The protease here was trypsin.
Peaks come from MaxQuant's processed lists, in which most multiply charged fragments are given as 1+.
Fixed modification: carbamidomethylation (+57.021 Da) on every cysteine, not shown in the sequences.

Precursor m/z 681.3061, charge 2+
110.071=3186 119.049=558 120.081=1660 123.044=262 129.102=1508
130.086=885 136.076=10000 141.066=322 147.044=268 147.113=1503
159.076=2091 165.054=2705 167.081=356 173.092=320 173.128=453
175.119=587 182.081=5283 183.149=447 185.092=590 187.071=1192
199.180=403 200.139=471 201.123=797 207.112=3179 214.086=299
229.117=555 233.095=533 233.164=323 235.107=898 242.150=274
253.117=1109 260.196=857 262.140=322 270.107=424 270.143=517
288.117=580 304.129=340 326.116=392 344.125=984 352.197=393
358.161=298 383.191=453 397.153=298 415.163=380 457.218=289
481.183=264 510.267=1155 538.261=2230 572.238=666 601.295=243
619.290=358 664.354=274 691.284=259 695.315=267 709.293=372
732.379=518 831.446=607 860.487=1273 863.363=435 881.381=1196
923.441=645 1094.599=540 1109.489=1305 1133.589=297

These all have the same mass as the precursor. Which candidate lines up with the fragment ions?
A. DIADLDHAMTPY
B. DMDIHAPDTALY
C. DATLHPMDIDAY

C
b and y ions matched in the spectrum: 2 for A, 1 for B and 7 for C.

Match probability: 99%
Marked peaks:
ion	m/z
immonium Y	136.076
y1	182.081
immonium H	110.071
b5	538.261
a2	159.076
b10	1109.489
b8	881.381
b2	187.071
a5	510.267
y2	253.117
int. PMD	344.125
y2-H2O	235.107
int. DI-CO	201.123
int. PMDID	572.238
b3	288.117
int. DI	229.117
b4-H2O	383.191
b8-H2O	863.363
b3-H2O	270.107
int. TLH	352.197
int. AT	173.092
int. HPMD	481.183